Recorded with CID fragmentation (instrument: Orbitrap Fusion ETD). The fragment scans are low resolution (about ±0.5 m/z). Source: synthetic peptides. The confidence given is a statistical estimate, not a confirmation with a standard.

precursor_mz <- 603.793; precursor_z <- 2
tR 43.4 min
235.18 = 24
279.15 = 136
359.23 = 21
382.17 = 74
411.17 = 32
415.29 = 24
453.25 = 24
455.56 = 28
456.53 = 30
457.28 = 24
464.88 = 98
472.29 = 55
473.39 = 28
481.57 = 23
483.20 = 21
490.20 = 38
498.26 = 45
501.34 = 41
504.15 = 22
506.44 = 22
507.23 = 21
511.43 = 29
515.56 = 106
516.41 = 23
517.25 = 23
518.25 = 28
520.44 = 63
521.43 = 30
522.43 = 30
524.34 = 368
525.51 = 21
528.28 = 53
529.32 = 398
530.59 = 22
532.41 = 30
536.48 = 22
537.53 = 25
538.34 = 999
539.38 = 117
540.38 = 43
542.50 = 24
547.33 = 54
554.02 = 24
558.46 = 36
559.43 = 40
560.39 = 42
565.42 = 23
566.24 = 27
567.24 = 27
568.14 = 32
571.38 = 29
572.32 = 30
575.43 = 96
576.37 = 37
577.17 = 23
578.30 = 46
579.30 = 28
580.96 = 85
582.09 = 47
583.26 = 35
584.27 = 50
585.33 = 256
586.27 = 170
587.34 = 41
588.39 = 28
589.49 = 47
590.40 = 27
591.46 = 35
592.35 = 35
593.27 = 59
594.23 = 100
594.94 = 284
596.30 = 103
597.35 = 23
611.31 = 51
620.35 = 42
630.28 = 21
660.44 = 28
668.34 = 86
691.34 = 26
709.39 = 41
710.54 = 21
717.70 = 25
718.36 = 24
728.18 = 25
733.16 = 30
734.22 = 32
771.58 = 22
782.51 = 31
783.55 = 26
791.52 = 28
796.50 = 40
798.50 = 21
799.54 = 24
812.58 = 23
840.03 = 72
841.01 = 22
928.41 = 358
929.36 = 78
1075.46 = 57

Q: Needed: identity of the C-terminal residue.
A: It is leucine or isoleucine (L/I).

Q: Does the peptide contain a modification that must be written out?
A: No, none to report.

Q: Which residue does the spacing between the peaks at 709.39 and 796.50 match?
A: The distance between the peaks is 87.11, which fits the residue mass of serine (S), 87.03.

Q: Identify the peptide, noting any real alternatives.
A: GSHESLGPYFL
How sure: 99%

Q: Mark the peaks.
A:
- 538.34: b10++
- 529.32: b10-H2O++
- 928.41: b9
- 594.94: parent-H2O++
- 279.15: y2
- 596.30: y5
- 464.88: b9++
- 575.43: y10++
- 668.34: b7
- 929.36: b9 M+1
- 593.27: b6-H2O
- 1075.46: b10
- 611.31: b6
- 498.26: b5
- 709.39: y6
- 796.50: y7
- 411.17: b4
- 597.35: y5 M+1
- 710.54: y6 M+1

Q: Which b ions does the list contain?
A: b4, b5, b6, b7, b9 and b10.